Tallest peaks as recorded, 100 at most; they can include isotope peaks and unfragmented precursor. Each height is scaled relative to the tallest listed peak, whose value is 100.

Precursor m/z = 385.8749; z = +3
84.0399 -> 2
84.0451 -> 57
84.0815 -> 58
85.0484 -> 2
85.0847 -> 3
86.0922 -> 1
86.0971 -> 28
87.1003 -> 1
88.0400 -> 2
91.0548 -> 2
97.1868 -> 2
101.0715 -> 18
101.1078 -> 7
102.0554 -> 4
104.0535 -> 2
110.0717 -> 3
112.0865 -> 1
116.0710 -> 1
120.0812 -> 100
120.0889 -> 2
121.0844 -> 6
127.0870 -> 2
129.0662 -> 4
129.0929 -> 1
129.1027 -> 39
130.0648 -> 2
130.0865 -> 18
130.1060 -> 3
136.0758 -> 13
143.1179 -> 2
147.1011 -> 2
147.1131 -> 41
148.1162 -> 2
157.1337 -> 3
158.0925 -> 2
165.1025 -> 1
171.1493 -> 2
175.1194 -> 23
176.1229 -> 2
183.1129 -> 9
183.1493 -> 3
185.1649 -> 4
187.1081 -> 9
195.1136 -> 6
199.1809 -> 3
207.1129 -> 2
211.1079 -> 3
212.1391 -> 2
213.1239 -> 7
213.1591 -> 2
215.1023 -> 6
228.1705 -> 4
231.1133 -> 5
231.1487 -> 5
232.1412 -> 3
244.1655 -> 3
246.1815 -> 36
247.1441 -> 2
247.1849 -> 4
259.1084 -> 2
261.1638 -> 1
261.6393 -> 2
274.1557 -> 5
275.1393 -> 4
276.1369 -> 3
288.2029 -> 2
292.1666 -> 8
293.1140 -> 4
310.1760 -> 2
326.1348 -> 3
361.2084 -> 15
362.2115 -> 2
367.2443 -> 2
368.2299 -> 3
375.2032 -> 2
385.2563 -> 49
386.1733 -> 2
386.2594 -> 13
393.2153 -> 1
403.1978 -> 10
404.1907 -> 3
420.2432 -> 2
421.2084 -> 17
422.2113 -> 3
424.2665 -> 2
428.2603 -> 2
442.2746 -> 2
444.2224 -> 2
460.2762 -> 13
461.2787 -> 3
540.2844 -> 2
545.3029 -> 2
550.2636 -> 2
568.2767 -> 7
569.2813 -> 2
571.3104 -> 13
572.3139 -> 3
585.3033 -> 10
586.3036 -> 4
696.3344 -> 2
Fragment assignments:
120.0812 → immonium F
84.0815 → immonium K-NH3
84.0451 → immonium E-H2O
147.1131 → y1
129.1027 → y1-H2O
246.1815 → y2
101.0715 → immonium Q
130.0865 → y1-NH3
421.2084 → b3
361.2084 → y3
460.2762 → y4
571.3104 → y5-NH3
136.0758 → immonium Y
403.1978 → b3-H2O
187.1081 → VD-CO internal
292.1666 → b2
568.2767 → b4
101.1078 → a1
215.1023 → VD internal
121.0844 → immonium F isotope
274.1557 → b2-H2O
228.1705 → y2-H2O
102.0554 → immonium E
293.1140 → YE internal
275.1393 → b2-NH3
247.1849 → y2 isotope
572.3139 → y5-NH3 isotope
276.1369 → FQ internal
85.0847 → immonium K-NH3 isotope
422.2113 → b3 isotope
130.1060 → y1-H2O isotope
461.2787 → y4 isotope
211.1079 → b3++
540.2844 → a4
375.2032 → FQV internal
148.1162 → y1 isotope
362.2115 → y3 isotope
88.0400 → immonium D
569.2813 → b4 isotope
85.0484 → immonium E-H2O isotope
696.3344 → b5
550.2636 → b4-H2O
393.2153 → a3
Proposed peptide: KYEFQVDVK - 0.99
PTMs: none
Elemental formula: C54H82N12O16
Monoisotopic mass: 1154.5972 Da
Precursor mass error: +4.9 ppm
Share of listed intensity explained: 68%
Bonds covered: 7 of 8
Source protein: Apolipophorins (Q9U943)
Protein positions: 1362-1370
Neutral mass: 1154.603 Da
Order taken from the database: K1-Y2

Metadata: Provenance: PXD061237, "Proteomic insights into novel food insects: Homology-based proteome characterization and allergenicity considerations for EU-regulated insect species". Sample conditions: material: dried whole insect powder. Enzymatic digestion was performed using trypsin. The instrument used was Q Exactive HF.